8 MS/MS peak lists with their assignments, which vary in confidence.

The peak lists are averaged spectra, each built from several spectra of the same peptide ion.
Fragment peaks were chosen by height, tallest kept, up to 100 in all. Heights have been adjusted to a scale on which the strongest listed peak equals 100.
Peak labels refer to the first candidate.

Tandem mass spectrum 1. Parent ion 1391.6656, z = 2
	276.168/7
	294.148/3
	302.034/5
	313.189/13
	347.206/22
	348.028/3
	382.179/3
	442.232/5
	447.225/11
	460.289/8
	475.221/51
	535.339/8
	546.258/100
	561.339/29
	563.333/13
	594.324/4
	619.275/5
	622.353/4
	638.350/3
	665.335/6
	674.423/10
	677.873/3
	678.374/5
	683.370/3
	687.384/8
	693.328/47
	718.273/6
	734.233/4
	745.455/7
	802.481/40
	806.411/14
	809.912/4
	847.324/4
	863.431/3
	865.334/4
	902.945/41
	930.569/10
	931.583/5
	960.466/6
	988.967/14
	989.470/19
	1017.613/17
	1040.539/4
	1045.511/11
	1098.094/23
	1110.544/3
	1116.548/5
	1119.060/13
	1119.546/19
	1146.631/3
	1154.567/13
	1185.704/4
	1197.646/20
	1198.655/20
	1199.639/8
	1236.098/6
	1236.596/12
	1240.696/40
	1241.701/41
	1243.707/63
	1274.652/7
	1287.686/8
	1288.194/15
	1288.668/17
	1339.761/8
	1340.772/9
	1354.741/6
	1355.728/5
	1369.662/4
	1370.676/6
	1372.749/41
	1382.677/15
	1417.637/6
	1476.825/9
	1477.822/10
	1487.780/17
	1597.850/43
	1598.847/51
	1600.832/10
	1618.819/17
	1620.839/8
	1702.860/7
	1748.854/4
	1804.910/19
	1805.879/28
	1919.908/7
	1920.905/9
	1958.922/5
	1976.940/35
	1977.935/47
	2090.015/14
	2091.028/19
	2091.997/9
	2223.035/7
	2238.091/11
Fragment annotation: 276.17 -> y2 +TR, 347.21 -> y3 +A, 460.29 -> y4 +I, 561.34 -> y5 +T, 674.42 -> y6 +I, 745.46 -> y7 +A, 802.48 -> y8 +G, 930.57 -> y9 +K, 1017.61 -> y10 +S, 1243.71 -> y12 +PE, 1372.75 -> y13 +E, 1487.78 -> y14 +D, 1618.82 -> y15 +M, 809.91 -> y15(2+), 902.95 -> y17(2+) +GE, 1919.91 -> y18 +D, 960.47 -> y18(2+), 1976.94 -> y19 +G, 988.97 -> y19(2+), 2090.02 -> y20 +L, 1045.51 -> y20(2+), 1154.57 -> y22(2+) +AF, 1236.10 -> y23(2+) +Y, 475.22 -> b4, 546.26 -> b5 +A, 693.33 -> b6 +F, 806.41 -> b7 +L, 863.43 -> b8 +G, 1354.74 -> y13-H2O, 1355.73 -> y13-NH3, 677.87 -> y13-H2O(2+), 1958.92 -> y19-H2O, 1110.54 -> y21-NH3(2+), 294.15 -> b3-H2O, 447.23 -> a4, 665.34 -> a6, 1382.68 -> parent-H2O(2+), 382.18 -> internal YAF, 442.23 -> internal PESK, 678.37 -> y13-H2O(2+) M+1, 931.58 -> y9 M+1, 989.47 -> y19(2+) M+1, 1236.60 -> y23(2+) M+1, 1920.91 -> y18 M+1, 1977.94 -> y19 M+1, 2091.03 -> y20 M+1, 2092.00 -> y20 M+2
Sequence: Q[Gln->pyro-Glu]TVYAFLGDGEMDEPESKGAITIATR (prob. 99%)

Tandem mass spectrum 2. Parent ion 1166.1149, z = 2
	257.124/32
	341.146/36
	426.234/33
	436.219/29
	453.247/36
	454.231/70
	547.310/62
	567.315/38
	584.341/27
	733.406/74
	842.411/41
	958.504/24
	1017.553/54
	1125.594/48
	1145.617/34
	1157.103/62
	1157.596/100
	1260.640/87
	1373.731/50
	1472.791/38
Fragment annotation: 547.31 -> y5, 733.41 -> y7 +SV, 1017.55 -> y10 +GQV, 1145.62 -> y11 +Q, 1260.64 -> y12 +D, 1373.73 -> y13 +I, 1472.79 -> y14 +V, 257.12 -> b2 +QQ, 584.34 -> b5 +TIL, 958.50 -> b8 +QM[Oxidation]V, 341.15 -> b3-NH3, 453.25 -> b4-H2O, 454.23 -> b4-NH3, 567.32 -> b5-NH3, 842.41 -> b7-NH3, 1157.10 -> parent-H2O(2+), 1157.60 -> parent-NH3(2+)
Sequence: QQTILQM[Oxidation]VIDQGQVSVTDLAK (prob. 90%)

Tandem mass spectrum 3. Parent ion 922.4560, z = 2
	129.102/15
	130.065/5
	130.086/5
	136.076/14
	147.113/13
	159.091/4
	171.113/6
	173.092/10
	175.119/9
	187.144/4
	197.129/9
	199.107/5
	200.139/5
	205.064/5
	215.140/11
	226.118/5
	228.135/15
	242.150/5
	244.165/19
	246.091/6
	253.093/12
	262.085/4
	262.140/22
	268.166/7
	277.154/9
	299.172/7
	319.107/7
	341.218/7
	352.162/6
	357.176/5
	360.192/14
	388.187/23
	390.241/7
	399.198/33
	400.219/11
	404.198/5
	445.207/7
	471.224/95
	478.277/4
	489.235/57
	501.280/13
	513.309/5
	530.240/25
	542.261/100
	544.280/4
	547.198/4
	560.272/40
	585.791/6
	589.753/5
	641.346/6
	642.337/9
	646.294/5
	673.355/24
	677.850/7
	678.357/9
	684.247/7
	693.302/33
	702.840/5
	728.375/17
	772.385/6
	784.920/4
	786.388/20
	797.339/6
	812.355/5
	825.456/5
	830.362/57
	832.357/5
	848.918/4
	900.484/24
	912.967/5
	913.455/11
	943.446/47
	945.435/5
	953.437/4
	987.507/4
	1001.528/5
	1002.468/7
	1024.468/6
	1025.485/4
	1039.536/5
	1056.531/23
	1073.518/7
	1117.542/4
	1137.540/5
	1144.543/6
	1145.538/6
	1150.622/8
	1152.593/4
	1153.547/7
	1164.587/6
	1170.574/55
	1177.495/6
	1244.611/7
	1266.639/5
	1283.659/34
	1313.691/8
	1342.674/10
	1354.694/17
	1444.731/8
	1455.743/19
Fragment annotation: 147.11 -> y1 +K, 262.14 -> y2 +D, 399.20 -> y3 +H, 530.24 -> y4 +M, 693.30 -> y5 +Y, 830.36 -> y6 +H, 943.45 -> y7 +I, 1056.53 -> y8 +I, 388.19 -> b3 +Q[Gln->pyro-Glu]YI, 489.24 -> b4 +T, 560.27 -> b5 +A, 673.36 -> b6 +L, 129.10 -> y1-H2O, 130.09 -> y1-NH3, 812.36 -> y6-H2O, 1153.55 -> y9-H2O, 1266.64 -> y10-H2O, 471.22 -> b4-H2O, 542.26 -> b5-H2O, 360.19 -> a3, 913.46 -> parent-H2O(2+), 173.09 -> internal TA, 187.14 -> internal IT-CO, 197.13 -> internal IT-H2O, 215.14 -> internal IT, 253.09 -> internal HD, 277.15 -> internal YI, 547.20 -> internal YMHD, 136.08 -> Imm-Y
Sequence: Q[Gln->pyro-Glu]YITALN[Deamidated]IIHYMHDK (prob. 99%)

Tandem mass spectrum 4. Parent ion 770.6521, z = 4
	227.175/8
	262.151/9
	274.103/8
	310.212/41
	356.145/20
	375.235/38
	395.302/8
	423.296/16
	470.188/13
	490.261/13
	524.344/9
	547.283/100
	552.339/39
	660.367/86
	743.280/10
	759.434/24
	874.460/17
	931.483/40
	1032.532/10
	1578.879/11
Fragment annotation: 262.15 -> y2 +SR, 375.24 -> y3 +L, 490.26 -> y4 +D, 547.28 -> y5 +G, 660.37 -> y6 +I, 759.43 -> y7 +V, 874.46 -> y8 +D, 931.48 -> y9 +G, 1032.53 -> y10 +T, 310.21 -> b3 +PVL, 423.30 -> b4 +L, 552.34 -> b5 +E, 1578.88 -> b14, 395.30 -> a4, 524.34 -> a5, 227.18 -> internal LL, 274.10 -> internal TGD, 356.15 -> internal PEE, 470.19 -> internal PEEN
Sequence: PVLLEPIMKVEVETPEENTGDVIGDLSR (prob. 90%)

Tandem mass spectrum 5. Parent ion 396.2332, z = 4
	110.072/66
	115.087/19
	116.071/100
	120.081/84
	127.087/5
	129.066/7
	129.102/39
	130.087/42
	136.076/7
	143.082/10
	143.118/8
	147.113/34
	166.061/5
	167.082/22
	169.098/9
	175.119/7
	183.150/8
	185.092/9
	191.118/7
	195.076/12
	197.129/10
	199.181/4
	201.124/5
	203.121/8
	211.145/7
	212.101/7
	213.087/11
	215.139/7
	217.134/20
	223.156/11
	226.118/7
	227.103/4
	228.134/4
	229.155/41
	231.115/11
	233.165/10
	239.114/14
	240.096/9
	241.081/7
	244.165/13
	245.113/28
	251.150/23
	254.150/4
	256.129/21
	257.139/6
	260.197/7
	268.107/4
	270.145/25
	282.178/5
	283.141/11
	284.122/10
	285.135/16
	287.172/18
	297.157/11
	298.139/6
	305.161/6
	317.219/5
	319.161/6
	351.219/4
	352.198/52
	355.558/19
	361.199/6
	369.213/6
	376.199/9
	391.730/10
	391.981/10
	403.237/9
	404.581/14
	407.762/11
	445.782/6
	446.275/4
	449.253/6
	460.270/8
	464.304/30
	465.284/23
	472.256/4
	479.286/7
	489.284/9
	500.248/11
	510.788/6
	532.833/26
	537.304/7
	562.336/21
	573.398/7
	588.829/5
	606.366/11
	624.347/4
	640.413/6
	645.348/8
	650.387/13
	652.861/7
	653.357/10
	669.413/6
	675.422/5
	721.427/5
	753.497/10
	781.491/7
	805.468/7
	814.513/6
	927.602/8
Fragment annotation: 147.11 -> y1 +K, 260.20 -> y2 +I, 317.22 -> y3 +G, 351.22 -> y6(2+) +RVE, 814.51 -> y7 +I, 407.76 -> y7(2+), 927.60 -> y8 +L, 464.30 -> y8(2+), 532.83 -> y9(2+) +H, 355.56 -> y9(3+), 606.37 -> y10(2+) +F, 404.58 -> y10(3+), 129.10 -> y1-H2O, 130.09 -> y1-NH3, 240.10 -> b2-H2O, 241.08 -> b2-NH3, 500.25 -> b4-H2O, 319.16 -> b5-H2O(2+), 510.79 -> b8-NH3(2+), 624.35 -> b10-H2O(2+), 652.86 -> b11-H2O(2+), 653.36 -> b11-NH3(2+), 391.73 -> parent-H2O(4+), 391.98 -> parent-NH3(4+), 110.07 -> Imm-H, 120.08 -> Imm-F
Sequence: QELFHLIRVEGIK (prob. 99%)

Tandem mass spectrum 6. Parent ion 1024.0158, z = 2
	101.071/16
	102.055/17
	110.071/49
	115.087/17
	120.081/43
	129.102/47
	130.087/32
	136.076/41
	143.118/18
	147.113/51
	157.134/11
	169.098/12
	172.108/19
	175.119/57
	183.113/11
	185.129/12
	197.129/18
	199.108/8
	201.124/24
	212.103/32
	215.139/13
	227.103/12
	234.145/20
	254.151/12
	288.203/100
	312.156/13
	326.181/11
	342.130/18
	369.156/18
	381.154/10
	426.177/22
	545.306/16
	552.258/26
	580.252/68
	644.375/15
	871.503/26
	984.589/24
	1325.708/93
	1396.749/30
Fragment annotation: 175.12 -> y1 +R, 288.20 -> y2 +L, 545.31 -> y5 +AAD, 644.38 -> y6 +V, 871.50 -> y9 +GGI, 984.59 -> y10 +I, 1325.71 -> y13 +PED, 1396.75 -> y14 +A, 369.16 -> b3 +Q[Gln->pyro-Glu]WA, 426.18 -> b4 +G, 580.25 -> b6 +PG, 552.26 -> a6, 169.10 -> internal AP, 199.11 -> internal PE-CO, 212.10 -> internal GPG, 227.10 -> internal PE, 342.13 -> internal PED, 102.06 -> Imm-E
Sequence: Q[Gln->pyro-Glu]WAGPGAAPEDIGGIVAADLR (prob. 99%)

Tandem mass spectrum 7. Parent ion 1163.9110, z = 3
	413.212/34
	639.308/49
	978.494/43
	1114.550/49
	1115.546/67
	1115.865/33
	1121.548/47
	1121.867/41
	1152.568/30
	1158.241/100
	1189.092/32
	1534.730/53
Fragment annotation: 413.21 -> y3 +HEK, 639.31 -> y5 +PE, 1114.55 -> y9, 978.49 -> y16(2+), 1534.73 -> b12, 1158.24 -> parent-NH3(3+), 1115.55 -> y9 M+1
Sequence: QLSFFWRPEEVDVSRDRIDYQALPEHEK (prob. 60%) / something unlisted (prob. 40%)

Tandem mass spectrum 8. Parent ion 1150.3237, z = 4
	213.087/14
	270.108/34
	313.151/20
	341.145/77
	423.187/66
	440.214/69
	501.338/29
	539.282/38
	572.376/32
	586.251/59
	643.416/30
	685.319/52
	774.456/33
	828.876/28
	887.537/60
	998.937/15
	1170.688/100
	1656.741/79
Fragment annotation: 501.34 -> y5, 572.38 -> y6 +A, 643.42 -> y7 +A, 774.46 -> y8 +M, 887.54 -> y9 +L, 1170.69 -> y12 +PSV, 423.19 -> b4, 586.25 -> b5 +Y, 685.32 -> b6 +V, 1656.74 -> b14, 828.88 -> b14(2+), 998.94 -> b18(2+), 213.09 -> internal PD, 270.11 -> internal PDG, 341.15 -> internal PDGA, 440.21 -> internal PDGAV, 539.28 -> internal PDGAVV
Sequence: Q[Gln->pyro-Glu]PVDYVMNGHQYQLPDGAVVIAAITSC[Carbamidomethyl]TNTSNPSVLMAAGLLAK (prob. 90%)

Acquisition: Sample origin: Escherichia coli. Acquired with HCD fragmentation.